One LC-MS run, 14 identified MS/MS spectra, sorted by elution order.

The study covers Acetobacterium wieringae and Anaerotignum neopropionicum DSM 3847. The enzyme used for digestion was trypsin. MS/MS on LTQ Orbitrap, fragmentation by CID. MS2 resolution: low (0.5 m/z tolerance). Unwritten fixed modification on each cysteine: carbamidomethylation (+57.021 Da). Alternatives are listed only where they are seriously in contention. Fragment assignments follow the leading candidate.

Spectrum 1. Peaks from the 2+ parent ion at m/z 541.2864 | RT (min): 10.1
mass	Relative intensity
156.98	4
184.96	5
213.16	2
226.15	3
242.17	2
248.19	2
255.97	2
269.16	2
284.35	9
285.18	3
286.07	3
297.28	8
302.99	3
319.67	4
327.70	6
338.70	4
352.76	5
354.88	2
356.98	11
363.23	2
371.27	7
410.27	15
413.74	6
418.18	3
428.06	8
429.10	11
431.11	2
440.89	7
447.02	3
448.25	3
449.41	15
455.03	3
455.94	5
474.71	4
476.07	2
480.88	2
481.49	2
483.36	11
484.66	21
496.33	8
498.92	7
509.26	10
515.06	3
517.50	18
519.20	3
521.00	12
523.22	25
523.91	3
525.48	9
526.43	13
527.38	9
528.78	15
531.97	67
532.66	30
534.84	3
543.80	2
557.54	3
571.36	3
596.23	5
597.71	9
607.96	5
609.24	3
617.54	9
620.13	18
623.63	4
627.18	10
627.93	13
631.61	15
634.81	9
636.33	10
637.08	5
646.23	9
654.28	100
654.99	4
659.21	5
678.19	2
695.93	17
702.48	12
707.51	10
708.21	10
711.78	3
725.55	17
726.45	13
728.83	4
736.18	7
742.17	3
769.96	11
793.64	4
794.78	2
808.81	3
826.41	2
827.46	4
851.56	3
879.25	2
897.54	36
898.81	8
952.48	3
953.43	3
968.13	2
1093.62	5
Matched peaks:
y2 +HK: 284.35
y3 +S: 371.27
y6 +PAD: 654.28
y7 +A: 725.55
y9 +AT: 897.54
y9 2+: 449.41
b6: 525.48
b7 +A: 596.23
y6-H2O: 636.33
b5-H2O: 410.27
precursor-H2O 2+: 531.97
Rank 1: IAATAPADSHK, firm, 99%
Precursor mass error: +1.7 ppm
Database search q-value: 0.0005

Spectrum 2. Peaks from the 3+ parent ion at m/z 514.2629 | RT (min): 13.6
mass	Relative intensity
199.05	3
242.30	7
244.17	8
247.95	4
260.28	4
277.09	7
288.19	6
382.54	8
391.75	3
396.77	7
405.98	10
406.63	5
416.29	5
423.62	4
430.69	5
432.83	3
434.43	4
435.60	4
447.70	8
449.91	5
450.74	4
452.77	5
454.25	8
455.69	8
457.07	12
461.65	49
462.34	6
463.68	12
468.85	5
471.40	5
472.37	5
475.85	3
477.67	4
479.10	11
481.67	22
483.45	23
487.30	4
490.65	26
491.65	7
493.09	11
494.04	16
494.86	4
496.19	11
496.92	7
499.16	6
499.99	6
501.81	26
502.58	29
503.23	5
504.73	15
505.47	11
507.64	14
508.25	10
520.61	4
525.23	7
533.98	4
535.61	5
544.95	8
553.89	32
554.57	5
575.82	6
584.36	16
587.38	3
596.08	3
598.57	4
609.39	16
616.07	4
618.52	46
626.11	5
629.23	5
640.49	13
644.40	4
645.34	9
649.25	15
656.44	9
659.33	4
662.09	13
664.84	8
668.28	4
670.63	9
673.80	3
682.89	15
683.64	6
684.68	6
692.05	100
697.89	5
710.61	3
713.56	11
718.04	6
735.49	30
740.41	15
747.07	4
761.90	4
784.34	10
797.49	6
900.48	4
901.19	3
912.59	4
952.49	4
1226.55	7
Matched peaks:
y2 +PK: 244.17
y5 +PAA: 483.45
y6 +T: 584.36
y7 +E: 713.56
y9 +KA: 912.59
y9 2+: 457.07
y11 2+ +GH: 553.89
y12 2+ +E: 618.52
y13 2+ +F: 692.05
y13 3+: 461.65
y14 2+ +S: 735.49
b13 2+: 649.25
y11-H2O 2+: 544.95
y12-H2O 2+: 609.39
b8-H2O 2+: 405.98
b13-H2O 2+: 640.49
Rank 1: ASFEGHKAETPAAPK, firm, 99%
Precursor mass error: -0.8 ppm
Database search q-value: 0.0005

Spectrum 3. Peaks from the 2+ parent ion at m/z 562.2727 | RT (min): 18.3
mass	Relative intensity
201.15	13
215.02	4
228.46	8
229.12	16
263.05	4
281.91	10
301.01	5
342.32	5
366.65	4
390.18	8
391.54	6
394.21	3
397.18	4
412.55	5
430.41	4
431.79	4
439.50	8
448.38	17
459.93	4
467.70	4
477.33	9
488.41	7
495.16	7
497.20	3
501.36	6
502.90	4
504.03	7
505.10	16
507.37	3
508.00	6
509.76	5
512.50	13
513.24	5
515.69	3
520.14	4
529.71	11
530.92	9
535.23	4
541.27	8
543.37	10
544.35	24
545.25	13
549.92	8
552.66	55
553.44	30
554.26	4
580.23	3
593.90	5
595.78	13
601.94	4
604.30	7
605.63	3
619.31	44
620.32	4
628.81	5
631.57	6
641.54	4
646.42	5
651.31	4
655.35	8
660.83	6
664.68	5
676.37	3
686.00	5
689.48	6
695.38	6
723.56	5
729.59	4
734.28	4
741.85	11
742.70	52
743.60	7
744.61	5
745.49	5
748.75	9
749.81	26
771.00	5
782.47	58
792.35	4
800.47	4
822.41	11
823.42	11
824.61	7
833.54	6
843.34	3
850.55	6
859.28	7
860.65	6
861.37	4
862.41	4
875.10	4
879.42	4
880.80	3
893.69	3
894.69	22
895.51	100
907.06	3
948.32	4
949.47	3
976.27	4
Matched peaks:
y3 +QSR: 390.18
y5 +ND: 619.31
y6 +Y: 782.47
y7 +L: 895.51
y7 2+: 448.38
b2 +VE: 229.12
b3 +L: 342.32
b6 +YND: 734.28
a2: 201.15
y4 or b4: 505.10
y5 13C: 620.32
Rank 1: VELYNDQSR, firm, 99%
Precursor mass error: +0.3 ppm
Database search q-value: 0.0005

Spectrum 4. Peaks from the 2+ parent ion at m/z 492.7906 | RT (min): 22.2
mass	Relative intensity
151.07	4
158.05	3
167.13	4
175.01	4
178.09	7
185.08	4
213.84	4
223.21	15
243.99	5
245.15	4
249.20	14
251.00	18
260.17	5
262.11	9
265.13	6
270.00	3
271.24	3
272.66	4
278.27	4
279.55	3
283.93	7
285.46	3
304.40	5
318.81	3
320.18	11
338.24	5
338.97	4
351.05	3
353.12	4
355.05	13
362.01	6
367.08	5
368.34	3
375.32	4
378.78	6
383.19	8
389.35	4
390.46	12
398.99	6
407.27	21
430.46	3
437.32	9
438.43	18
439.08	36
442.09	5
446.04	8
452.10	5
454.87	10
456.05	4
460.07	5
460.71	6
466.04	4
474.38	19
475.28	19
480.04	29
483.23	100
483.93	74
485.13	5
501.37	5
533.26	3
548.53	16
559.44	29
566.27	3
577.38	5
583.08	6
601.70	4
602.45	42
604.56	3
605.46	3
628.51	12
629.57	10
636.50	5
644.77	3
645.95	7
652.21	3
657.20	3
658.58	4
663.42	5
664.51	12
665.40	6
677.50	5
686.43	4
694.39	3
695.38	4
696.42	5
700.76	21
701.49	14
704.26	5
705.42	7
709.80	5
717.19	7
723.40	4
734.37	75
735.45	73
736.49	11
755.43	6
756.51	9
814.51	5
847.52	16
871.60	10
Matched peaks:
y4: 501.37
y5 +T: 602.45
y6 +V: 701.49
y7 +L: 814.51
y8 +G: 871.60
precursor-H2O 2+: 483.93
Rank 1: IGLVTPEQK, good, 90%
Precursor mass error: +1.5 ppm
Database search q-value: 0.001

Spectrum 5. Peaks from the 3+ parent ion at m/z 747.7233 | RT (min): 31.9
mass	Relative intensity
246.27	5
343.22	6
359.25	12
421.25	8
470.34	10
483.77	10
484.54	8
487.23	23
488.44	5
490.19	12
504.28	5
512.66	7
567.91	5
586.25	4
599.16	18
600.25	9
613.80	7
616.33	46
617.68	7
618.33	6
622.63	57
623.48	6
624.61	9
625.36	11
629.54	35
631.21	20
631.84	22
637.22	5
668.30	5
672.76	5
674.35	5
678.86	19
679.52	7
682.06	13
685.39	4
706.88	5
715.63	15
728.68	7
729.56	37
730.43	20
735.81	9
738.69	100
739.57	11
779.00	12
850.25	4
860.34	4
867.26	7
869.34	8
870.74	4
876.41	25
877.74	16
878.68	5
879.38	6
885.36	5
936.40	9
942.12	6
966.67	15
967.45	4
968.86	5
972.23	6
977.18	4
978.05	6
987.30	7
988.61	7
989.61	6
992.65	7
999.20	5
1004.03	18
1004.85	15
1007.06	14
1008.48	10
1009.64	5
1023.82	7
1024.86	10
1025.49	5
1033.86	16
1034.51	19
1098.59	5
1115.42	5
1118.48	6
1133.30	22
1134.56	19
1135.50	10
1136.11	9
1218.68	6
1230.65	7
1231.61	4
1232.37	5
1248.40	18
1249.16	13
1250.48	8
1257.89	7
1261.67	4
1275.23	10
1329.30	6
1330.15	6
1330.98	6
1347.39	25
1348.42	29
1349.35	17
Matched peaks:
y3 +ALR: 359.25
y8: 869.34
y9 +P: 966.67
y12 2+ +SM[Oxidation]G: 629.54
y13 2+ +V: 678.86
y14 2+ +V: 728.68
y15 2+ +T: 779.00
y19 2+: 936.40
y20 2+ +L: 992.65
b6: 586.25
b7 +V: 685.39
b9 +TV: 885.36
b12 +VSM[Oxidation]: 1218.68
b15 2+ +GPP: 735.81
b19 2+: 942.12
b21 2+ +AL: 1034.51
b7-NH3: 668.30
Rank 1: EQLGGTVTVVSM[Oxidation]GPPQADVALR, good, 90%
Precursor mass error: +0.4 ppm
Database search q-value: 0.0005

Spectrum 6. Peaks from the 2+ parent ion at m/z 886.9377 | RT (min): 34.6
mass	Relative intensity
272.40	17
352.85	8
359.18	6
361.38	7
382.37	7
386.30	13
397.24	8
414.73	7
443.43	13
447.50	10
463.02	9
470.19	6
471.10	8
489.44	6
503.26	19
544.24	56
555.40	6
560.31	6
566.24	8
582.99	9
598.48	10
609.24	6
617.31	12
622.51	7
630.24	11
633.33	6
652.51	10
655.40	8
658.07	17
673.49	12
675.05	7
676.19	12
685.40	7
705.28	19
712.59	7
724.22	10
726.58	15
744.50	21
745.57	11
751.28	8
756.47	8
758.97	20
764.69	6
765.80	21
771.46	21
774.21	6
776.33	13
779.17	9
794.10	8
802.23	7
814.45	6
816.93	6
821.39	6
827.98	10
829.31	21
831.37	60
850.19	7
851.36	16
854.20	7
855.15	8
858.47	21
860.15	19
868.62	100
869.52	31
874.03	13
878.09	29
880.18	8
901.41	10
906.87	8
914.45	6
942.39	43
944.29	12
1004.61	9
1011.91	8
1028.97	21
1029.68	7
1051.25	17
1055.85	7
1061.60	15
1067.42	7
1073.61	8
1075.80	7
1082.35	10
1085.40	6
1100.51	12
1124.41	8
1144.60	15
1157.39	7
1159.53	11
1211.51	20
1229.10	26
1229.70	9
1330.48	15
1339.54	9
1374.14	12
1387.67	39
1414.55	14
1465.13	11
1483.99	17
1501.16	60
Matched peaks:
y3 +NPR: 386.30
y4 +G: 443.43
y5 +T: 544.24
y6 +E: 673.49
y7 +A: 744.50
y8 +S: 831.37
y9 +L: 944.29
y10 +E: 1073.61
y11 +A: 1144.60
y16 2+: 858.47
b8: 829.31
b9 +L: 942.39
b11 +SA: 1100.51
b12 +E: 1229.70
b13 +T: 1330.48
b14 +G: 1387.67
y6-H2O: 655.40
y8-NH3: 814.45
b12-H2O: 1211.51
a9: 914.45
precursor-H2O 2+: 878.09
y7 13C: 745.57
Rank 1: GLLDTEAELSAETGNPR, firm, 99%
Precursor mass error: +1.1 ppm
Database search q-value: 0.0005

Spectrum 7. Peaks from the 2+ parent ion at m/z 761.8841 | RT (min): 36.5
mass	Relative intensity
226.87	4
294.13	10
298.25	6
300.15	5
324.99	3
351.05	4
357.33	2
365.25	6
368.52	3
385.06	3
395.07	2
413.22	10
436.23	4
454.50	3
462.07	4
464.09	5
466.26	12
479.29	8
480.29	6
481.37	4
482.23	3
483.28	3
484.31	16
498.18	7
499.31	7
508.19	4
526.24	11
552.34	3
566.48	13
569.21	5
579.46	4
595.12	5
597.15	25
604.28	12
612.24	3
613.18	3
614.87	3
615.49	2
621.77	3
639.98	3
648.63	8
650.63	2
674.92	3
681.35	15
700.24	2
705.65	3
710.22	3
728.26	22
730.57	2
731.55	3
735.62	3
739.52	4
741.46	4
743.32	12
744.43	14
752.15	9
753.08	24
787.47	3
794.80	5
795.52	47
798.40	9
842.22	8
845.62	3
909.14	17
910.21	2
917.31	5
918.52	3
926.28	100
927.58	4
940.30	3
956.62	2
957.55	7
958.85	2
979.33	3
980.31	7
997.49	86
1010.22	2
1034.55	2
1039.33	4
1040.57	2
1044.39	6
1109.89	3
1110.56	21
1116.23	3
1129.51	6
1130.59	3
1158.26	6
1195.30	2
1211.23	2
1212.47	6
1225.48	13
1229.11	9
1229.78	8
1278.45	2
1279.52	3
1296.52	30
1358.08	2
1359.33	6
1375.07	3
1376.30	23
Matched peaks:
y2 +FK: 294.13
y3 +A: 365.25
y4 +N: 479.29
y5 +S: 566.48
y6 +D: 681.35
y7 +N: 795.52
y8 +M: 926.28
y9 +A: 997.49
y10 +L: 1110.56
y11 +D: 1225.48
y12 +A: 1296.52
y12 2+: 648.63
b3 +ILA: 298.25
b4 +D: 413.22
b5 +L: 526.24
b6 +A: 597.15
b7 +M: 728.26
b9 +ND: 957.55
b10 +S: 1044.39
y9-H2O: 979.33
y9-NH3: 980.31
y11-H2O 2+: 604.28
y12-H2O: 1278.45
y12-NH3: 1279.52
b4-H2O: 395.07
b5-H2O: 508.19
b9-NH3: 940.30
b12-NH3: 1212.47
a5: 498.18
a6: 569.21
precursor-H2O 2+: 753.08
Rank 1: ILADLAMNDSNAFK, firm, 99%
Precursor mass error: +2.6 ppm
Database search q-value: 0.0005

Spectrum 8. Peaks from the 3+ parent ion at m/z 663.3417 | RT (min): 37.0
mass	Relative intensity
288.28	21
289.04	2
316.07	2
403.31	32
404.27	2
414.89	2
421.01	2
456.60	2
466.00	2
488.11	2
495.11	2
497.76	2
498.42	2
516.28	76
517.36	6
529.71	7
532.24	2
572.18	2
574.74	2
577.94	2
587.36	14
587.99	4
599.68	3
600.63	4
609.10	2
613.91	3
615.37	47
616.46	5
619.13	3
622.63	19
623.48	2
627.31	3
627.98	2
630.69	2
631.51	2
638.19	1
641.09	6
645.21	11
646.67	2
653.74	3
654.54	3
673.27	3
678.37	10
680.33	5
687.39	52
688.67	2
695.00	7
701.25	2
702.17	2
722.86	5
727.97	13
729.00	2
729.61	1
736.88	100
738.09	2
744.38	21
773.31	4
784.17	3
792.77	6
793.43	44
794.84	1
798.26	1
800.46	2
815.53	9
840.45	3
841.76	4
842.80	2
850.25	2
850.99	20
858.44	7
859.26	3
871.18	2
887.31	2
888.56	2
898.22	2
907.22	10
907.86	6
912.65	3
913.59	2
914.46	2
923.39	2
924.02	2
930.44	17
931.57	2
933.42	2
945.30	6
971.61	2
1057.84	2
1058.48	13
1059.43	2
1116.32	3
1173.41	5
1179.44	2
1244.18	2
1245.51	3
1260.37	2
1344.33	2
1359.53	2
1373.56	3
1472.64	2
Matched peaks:
y2 +LR: 288.28
y3 +D: 403.31
y5 +VI: 615.37
y6 +E: 744.38
y7 +A: 815.53
y8 +D: 930.44
y16 2+: 923.39
b6: 645.21
b7 +K: 773.31
b8 +D: 888.56
b9 +G: 945.30
b10 +I: 1058.48
b11 +D: 1173.41
b11 2+: 587.36
b12 2+ +A: 622.63
b13 +E: 1373.56
b13 2+: 687.39
b16 2+ +VID: 850.99
b17 2+ +L: 907.22
b6-H2O: 627.31
b13-H2O 2+: 678.37
y4 or b5: 516.28
b14-H2O 2+ or y13-H2O 2+: 727.97
y13 2+ or b14 2+: 736.88
y14 2+ or b15 2+: 793.43
y3 13C: 404.27
y5 13C: 616.46
y8 13C: 931.57
b10 13C: 1059.43
Rank 1: AAEMLEKDGIDAEVIDLR, firm, 99%
Precursor mass error: +5.1 ppm
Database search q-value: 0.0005

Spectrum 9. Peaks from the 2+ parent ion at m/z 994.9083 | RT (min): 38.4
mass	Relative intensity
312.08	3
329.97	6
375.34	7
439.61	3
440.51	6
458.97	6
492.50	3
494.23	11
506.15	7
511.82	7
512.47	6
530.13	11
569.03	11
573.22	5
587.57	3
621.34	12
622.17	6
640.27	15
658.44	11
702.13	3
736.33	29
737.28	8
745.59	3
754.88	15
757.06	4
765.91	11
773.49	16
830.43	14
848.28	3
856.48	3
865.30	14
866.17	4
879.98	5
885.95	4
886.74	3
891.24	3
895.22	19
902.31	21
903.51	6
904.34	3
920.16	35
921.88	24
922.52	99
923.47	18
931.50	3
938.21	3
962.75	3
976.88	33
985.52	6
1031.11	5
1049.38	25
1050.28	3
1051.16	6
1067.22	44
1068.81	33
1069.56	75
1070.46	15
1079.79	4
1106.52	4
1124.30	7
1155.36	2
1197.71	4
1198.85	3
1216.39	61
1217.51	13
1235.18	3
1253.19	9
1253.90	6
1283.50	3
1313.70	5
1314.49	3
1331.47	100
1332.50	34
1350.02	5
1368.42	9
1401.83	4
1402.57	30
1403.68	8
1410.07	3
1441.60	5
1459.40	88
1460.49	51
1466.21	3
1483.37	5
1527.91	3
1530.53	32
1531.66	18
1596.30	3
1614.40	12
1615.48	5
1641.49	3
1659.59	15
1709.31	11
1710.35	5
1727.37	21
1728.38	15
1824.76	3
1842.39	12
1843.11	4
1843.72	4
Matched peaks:
y4: 506.15
y5 +D: 621.34
y6 +D: 736.33
y7 +E: 865.30
y8 +G: 922.52
y9 +F: 1069.56
y10 +F: 1216.39
y11 +D: 1331.47
y12 +A: 1402.57
y13 +G: 1459.40
y14 +A: 1530.53
y14 2+: 765.91
y15 +E: 1659.59
y15 2+: 830.43
y16 2+ +E: 895.22
b3 +EAE: 329.97
b4 +E: 458.97
b5 +A: 530.13
b7 +GA: 658.44
b8 +D: 773.49
b9 +F: 920.16
b10 +F: 1067.22
b11 +G: 1124.30
b12 +E: 1253.19
b13 +D: 1368.42
b14 +D: 1483.37
b15 +M: 1614.40
b16 +I: 1727.37
b17 +D: 1842.39
y7-NH3: 848.28
y13-H2O: 1441.60
y15-H2O: 1641.49
b3-H2O: 312.08
b6-H2O: 569.03
b7-H2O: 640.27
b9-H2O: 902.31
b10-H2O: 1049.38
y5 13C: 622.17
y6 13C: 737.28
y7 13C: 866.17
y8 13C: 923.47
b10-H2O 13C: 1050.28
y9 13C: 1070.46
y10 13C: 1217.51
y11 13C: 1332.50
y12 13C: 1403.68
y13 13C: 1460.49
y14 13C: 1531.66
b15 13C: 1615.48
b16 13C: 1728.38
Rank 1: EAEEAGADFFGEDDMIDK, firm, 99%
Precursor mass error: +1.4 ppm
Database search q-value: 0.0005

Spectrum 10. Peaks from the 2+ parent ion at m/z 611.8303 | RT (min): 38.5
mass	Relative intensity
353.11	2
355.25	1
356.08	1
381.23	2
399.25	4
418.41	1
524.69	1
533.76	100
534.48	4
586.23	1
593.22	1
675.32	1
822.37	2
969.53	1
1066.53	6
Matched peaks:
y8: 822.37
y10 +PF: 1066.53
y10 2+: 533.76
Rank 1: GVPFFDAATVAK, good, 90%
Precursor mass error: +5.5 ppm
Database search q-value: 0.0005

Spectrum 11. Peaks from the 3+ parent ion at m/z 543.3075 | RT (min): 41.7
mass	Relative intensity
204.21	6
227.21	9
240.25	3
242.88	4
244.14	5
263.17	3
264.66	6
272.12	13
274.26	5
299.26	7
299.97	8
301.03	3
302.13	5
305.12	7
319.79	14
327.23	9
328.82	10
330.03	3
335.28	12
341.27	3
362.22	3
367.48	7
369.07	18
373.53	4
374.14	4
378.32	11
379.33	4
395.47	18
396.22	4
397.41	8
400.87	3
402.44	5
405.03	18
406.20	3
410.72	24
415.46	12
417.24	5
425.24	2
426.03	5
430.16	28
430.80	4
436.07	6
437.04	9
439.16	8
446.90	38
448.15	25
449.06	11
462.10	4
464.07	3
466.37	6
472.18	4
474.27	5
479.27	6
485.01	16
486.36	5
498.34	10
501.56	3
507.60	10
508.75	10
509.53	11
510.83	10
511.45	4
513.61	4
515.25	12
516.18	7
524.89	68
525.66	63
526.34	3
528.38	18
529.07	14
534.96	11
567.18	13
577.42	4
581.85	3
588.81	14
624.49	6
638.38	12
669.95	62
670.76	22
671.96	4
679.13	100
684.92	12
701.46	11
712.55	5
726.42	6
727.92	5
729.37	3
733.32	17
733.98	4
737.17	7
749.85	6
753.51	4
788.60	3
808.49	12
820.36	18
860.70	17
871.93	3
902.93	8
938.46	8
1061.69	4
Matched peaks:
y7: 733.32
y8 +S: 820.36
y8 2+: 410.72
y14 2+: 679.13
b3 +TGI: 272.12
b6 +PVV: 567.18
b7 +A: 638.38
b9 +VA: 808.49
b9 2+: 405.03
y3-NH3: 302.13
y14-H2O 2+: 669.95
a3: 244.14
b4 or b8 2+: 369.07
y4-H2O or b10 2+: 448.15
Rank 1: TGIPVVAVASPGLFDGK, firm, 99%
Precursor mass error: +1.6 ppm
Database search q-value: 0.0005

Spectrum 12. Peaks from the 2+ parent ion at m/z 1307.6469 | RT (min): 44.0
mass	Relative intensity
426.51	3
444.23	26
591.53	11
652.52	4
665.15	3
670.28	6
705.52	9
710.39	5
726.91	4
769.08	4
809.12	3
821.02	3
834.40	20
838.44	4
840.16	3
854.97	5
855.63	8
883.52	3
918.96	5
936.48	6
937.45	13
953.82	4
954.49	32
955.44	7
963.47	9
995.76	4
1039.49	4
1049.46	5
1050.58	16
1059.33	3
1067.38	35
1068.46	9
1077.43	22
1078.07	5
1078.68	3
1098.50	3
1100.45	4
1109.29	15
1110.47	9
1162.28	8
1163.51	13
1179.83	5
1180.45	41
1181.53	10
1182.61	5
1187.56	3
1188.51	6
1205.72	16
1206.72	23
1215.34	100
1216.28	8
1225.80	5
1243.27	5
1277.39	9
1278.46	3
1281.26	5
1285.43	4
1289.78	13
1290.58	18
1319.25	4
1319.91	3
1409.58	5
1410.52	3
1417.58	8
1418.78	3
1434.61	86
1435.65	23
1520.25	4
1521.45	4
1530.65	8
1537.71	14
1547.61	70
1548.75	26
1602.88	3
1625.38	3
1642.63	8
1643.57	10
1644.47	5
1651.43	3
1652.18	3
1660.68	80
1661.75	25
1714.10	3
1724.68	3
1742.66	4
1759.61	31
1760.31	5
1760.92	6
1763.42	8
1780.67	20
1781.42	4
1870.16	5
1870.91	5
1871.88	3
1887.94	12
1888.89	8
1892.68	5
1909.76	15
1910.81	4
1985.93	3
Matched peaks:
y4: 444.23
y5 +F: 591.53
y6 +N: 705.52
y7 +E: 834.40
y8 +E: 963.47
y9 +N: 1077.43
y10 +Q: 1205.72
y12 +DN: 1434.61
y13 +L: 1547.61
y14 +L: 1660.68
y15 +V: 1759.61
y16 +Q: 1887.94
y19 2+ +ESL: 1109.29
y21 2+ +PD: 1215.34
b9: 954.49
b10 +L: 1067.38
b11 +L: 1180.45
b13 +DN: 1409.58
b14 +Q: 1537.71
b16 +NE: 1780.67
b17 +E: 1909.76
y9-H2O: 1059.33
y10-H2O: 1187.56
y10-NH3: 1188.51
y12-NH3: 1417.58
y13-NH3: 1530.65
y14-H2O: 1642.63
y14-NH3: 1643.57
y15-NH3: 1742.66
y16-NH3: 1870.91
b7-NH3: 710.39
b8-NH3: 838.44
b9-H2O: 936.48
b9-NH3: 937.45
b10-H2O: 1049.46
b10-NH3: 1050.58
b11-NH3: 1163.51
b12-H2O: 1277.39
b17-NH3: 1892.68
a10: 1039.49
b9 13C: 955.44
b10 13C: 1068.46
b11 13C: 1181.53
b13 13C: 1410.52
y12-NH3 13C: 1418.78
y12 13C: 1435.65
y13 13C: 1548.75
y14-NH3 13C: 1644.47
y14 13C: 1661.75
y16-NH3 13C: 1871.88
y16 13C: 1888.89
b17 13C: 1910.81
Rank 1: ANPDESLQVLLDNQNEENFPLSK, good, 90%
Precursor mass error: +9.0 ppm
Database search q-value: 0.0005

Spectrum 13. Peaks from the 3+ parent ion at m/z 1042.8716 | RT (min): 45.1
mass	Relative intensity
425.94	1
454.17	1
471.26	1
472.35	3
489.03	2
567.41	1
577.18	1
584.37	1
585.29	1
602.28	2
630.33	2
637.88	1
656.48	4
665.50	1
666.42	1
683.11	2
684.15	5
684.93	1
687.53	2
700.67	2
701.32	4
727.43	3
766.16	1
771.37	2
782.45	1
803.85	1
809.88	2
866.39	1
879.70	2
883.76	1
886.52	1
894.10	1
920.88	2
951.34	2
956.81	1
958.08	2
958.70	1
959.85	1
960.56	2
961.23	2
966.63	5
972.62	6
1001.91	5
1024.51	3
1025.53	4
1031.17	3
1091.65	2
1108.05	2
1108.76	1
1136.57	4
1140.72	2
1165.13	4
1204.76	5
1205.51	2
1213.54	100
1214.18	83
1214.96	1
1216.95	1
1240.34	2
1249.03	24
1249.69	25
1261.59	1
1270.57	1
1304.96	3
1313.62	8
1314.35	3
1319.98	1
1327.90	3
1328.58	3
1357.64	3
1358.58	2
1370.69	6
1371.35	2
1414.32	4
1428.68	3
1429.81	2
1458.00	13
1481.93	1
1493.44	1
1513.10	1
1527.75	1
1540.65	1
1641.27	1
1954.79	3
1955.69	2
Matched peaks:
y4: 472.35
y18 2+: 1001.91
y21 2+ +GNV: 1136.57
y22 2+ +G: 1165.13
y23 2+ +P: 1213.54
y24 2+ +A: 1249.03
y25 2+ +E: 1313.62
y27 2+ +SN: 1414.32
y28 2+ +S: 1458.00
b7: 701.32
b26 2+: 1328.58
y23-H2O 2+: 1204.76
b16-H2O 2+: 727.43
Rank 1: LVSSNEAPGGNVSGTTDMNPIKEQIDLLVK, firm, 99%
Precursor mass error: +0.5 ppm
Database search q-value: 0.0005

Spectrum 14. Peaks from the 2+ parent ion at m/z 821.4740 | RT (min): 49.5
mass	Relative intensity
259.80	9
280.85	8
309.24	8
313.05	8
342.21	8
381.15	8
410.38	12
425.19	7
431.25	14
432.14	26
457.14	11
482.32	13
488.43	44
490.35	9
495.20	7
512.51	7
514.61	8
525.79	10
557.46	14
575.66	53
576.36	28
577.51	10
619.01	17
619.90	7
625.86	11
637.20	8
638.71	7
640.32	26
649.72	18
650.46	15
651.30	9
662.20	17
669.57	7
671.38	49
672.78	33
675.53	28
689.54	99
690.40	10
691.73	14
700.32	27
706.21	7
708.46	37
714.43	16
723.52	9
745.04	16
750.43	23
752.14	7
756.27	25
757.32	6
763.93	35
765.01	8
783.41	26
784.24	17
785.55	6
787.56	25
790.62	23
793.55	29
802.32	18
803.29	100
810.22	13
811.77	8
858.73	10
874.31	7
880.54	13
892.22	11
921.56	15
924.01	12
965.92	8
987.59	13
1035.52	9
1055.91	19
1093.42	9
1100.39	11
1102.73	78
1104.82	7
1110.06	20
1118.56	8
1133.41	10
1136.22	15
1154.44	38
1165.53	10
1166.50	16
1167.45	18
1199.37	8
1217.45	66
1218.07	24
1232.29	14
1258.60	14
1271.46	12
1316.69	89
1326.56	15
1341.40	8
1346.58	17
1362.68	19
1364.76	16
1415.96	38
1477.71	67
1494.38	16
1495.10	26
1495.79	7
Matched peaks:
y4: 488.43
y6 +IV: 700.32
y7 +S: 787.56
y8 +A: 858.73
y9 +E: 987.59
y10 +D: 1102.73
y11 +D: 1217.45
y12 +V: 1316.69
y13 +V: 1415.96
y13 2+: 708.46
b4: 425.19
b14: 1495.79
b3-NH3: 309.24
b13-H2O: 1364.76
a5: 512.51
Rank 1: ILVVDDEASIVDLIK, firm, 99%
Precursor mass error: +6.0 ppm
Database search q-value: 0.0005